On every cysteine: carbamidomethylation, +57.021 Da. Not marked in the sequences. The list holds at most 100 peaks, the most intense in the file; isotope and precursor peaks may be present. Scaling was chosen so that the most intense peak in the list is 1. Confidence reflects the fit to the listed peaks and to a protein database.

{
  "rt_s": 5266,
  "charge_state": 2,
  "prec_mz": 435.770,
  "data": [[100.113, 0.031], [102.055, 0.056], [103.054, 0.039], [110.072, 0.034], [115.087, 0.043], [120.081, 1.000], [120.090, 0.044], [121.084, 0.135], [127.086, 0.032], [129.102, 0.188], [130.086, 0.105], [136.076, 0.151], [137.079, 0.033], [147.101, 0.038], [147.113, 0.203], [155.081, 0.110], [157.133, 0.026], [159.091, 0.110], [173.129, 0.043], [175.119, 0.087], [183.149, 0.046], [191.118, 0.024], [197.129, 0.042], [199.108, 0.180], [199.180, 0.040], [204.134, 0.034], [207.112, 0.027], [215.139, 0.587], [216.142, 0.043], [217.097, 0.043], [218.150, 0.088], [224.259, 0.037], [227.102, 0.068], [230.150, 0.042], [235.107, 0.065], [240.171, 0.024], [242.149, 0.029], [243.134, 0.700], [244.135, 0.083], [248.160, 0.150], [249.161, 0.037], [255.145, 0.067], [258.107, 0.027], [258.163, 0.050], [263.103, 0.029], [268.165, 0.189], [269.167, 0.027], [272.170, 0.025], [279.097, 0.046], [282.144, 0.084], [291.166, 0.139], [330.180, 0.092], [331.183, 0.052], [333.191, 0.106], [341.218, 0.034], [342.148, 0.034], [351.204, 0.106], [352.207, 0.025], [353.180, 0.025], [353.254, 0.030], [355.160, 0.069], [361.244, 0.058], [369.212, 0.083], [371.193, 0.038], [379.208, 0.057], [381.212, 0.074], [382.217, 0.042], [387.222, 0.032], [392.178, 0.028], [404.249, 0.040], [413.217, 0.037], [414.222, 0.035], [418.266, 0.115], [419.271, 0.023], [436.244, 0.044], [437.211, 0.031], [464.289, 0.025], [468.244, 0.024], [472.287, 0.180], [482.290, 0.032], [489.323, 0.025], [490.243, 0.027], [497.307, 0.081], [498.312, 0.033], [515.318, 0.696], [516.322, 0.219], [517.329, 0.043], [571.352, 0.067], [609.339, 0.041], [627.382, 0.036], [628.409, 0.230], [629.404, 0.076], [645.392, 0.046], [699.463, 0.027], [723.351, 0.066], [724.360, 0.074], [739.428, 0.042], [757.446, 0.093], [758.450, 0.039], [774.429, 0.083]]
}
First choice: IEIPGLTK
Confidence in the match: confident
Not ruled out: n/a
PTMs: none
Explained intensity: 46%
Protein: Flagellar associated protein (CHLRE_14g614850v5, A0A2K3CXH6)
Organism: Chlamydomonas reinhardtii
Neutral mass: 869.525 Da
Residues whose order the peaks leave open: none
Marked peaks:
- b2+, 243.13
- y5+, 515.32
- a2+, 215.14
- y6+, 628.41
- y5+ 13C, 516.32
- y1+, 147.11
- int(IPG), 268.17
- y1-H2O+, 129.10
- y2+, 248.16
- y4+, 418.27
- y1-NH3+, 130.09
- y7+, 757.45
- int(PGLT), 369.21
- b2+ 13C, 244.14
- y5-H2O+, 497.31
- y3+, 361.24
- E immonium, 102.06
- y5++, 258.16
- y5+ 13C2, 517.33
- a2+ 13C, 216.14
- y7-H2O+, 739.43
- y2-H2O+, 230.15
- y7+ 13C, 758.45
- y2+ 13C, 249.16
- y5-H2O+ 13C, 498.31
- int(IPG) 13C, 269.17
- y4+ 13C, 419.27

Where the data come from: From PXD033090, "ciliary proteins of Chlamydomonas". The sample is from Chlamydomonas reinhardtii. Proteins were digested with trypsin. These are HCD spectra acquired on Q Exactive HF.